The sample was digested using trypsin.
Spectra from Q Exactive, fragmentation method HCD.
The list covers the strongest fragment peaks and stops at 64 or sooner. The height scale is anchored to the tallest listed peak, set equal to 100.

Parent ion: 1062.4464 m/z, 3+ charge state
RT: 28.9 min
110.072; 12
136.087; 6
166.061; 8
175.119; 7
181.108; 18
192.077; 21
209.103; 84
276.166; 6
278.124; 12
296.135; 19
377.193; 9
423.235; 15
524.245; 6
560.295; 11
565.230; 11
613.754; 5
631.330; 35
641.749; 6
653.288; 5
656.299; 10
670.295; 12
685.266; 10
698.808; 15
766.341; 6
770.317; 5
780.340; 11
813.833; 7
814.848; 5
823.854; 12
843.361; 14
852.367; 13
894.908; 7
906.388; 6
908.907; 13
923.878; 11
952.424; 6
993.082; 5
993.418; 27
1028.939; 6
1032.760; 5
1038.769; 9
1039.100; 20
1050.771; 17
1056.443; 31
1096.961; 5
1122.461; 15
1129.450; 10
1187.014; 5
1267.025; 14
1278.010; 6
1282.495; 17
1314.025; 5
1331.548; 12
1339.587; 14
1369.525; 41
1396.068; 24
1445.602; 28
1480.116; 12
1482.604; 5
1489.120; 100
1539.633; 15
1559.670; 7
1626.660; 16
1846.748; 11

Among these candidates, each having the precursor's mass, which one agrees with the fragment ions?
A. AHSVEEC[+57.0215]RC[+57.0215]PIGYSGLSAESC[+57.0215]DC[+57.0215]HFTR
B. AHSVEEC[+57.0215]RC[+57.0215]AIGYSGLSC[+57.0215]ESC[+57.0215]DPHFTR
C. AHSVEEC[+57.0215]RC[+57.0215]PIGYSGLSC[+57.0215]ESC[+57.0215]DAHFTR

AHSVEEC[+57.0215]RC[+57.0215]PIGYSGLSC[+57.0215]ESC[+57.0215]DAHFTR (C). The counts of b and y ions that match are 38 for A, 18 for B and 44 for C.

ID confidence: 99%
Ions assigned:
1489.120 y25^2
209.103 b2
1369.525 y11
631.330 y5
1056.443 precursor-H2O^3
1445.602 y24^2
993.418 y8
1396.068 y23^2
1039.100 y26^3 isotope
296.135 b3
181.108 a2
1282.495 y10
1626.660 y14
1122.461 y9
1539.633 y13
698.808 b12^2
423.235 y3
1339.587 b11
1267.025 y21^2
843.361 b15-H2O^2
852.367 b15^2
908.907 b16^2
1480.116 y25-H2O^2
1331.548 y22^2
670.295 b11^2
110.072 immonium H
823.854 b14^2
278.124 b3-H2O
565.230 b9^2
780.340 b13^2
1846.748 y16
560.295 y4
923.878 y16^2
1129.450 b9
685.266 y11^2
377.193 b4-H2O
1038.769 y26^3
813.833 y14^2
175.119 y1
1559.670 b13
524.245 b5
906.388 y7
276.166 y2
1028.939 y18^2
641.749 y10^2
952.424 b17^2
1278.010 b22^2
814.848 b14-H2O^2
653.288 b6
1187.014 y20^2
1096.961 b19^2
1482.604 y12
613.754 b10^2
993.082 y25^3
770.317 y13^2